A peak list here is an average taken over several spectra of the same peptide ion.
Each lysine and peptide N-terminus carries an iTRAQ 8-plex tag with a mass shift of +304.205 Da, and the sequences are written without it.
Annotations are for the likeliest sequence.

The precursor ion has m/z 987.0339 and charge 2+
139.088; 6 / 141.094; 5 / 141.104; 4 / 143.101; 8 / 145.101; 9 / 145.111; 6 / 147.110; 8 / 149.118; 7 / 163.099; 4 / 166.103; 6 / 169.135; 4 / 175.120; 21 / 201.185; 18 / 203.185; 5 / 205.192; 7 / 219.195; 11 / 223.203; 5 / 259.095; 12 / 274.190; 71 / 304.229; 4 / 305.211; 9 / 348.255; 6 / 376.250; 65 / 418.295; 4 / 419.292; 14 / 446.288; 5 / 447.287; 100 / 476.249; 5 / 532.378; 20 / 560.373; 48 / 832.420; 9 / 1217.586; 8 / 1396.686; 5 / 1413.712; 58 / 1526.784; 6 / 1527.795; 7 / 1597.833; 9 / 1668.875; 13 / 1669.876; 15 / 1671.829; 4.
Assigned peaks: 175.120 y1 +R, 274.190 y2 +V, 476.249 y4 +SD, 832.420 y8, 1217.586 y13, 1413.712 y15 +PV, 1526.784 y16 +I, 1597.833 y17 +A, 376.250 b1 +A, 447.287 b2 +A, 560.373 b3 +I, 1396.686 y15-NH3, 348.255 a1, 419.292 a2, 532.378 a3, 305.211 tag ion, 1527.795 y16 isotope
Peptide: AAIPVGAAGEGIGESDVR
Estimated confidence: fairly confident
Next best: n/a
Mods: only the fixed ones
Chemical formula: C77[13C]7H141N24[15N]O29
Theoretical neutral mass: 1972.0532 Da
Share of listed intensity explained: 73%
Source protein: Regulator of ribonuclease activity A (rraA, P0A8R0)
Residues: 113-130
Taxon: Escherichia coli
Stretches of unproven order: P4-V5, G6-E10, G11-E14, S15-D16

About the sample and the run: Biological source: Escherichia coli. Fragment ions were generated by HCD.